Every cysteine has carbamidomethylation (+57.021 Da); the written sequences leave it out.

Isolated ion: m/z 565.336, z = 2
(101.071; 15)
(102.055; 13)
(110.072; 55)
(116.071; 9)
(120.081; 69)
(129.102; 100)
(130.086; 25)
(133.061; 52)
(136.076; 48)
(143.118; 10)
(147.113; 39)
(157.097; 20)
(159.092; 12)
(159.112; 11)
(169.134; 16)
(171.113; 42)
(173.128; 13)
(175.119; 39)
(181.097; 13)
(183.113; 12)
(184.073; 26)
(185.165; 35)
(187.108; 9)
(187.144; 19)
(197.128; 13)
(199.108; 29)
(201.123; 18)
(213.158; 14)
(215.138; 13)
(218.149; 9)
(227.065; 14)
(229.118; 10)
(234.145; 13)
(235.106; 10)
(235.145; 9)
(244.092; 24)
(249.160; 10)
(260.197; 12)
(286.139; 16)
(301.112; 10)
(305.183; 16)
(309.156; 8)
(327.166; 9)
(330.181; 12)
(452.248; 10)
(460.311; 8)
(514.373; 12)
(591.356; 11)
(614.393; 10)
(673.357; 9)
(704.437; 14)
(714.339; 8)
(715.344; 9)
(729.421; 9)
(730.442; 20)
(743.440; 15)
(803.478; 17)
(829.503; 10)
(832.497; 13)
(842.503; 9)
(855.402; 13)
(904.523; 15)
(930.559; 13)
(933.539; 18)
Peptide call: VPTQLMTVLK (strong, 90%)
Chemical formula: C51H92N12O14S
Theoretical neutral mass: 1128.6577 Da
Matched intensity: 23%
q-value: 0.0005
Species: Neurospora crassa
Precursor neutral mass: 1128.657 Da
Residues the ladder does not order: V1-P2, T7-V8
Fragment matches: 147.113 y1; 260.197 y2; 460.311 y4; 591.356 y5; 704.437 y6; 832.497 y7; 933.539 y8; 197.128 b2; 129.102 y1-H2O; 130.086 y1-NH3; 169.134 a2; 101.071 immonium Q

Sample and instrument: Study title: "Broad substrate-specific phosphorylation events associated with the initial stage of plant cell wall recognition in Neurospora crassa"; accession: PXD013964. Taxon: Neurospora crassa. Digestion enzyme: trypsin. The spectra were recorded on Q Exactive.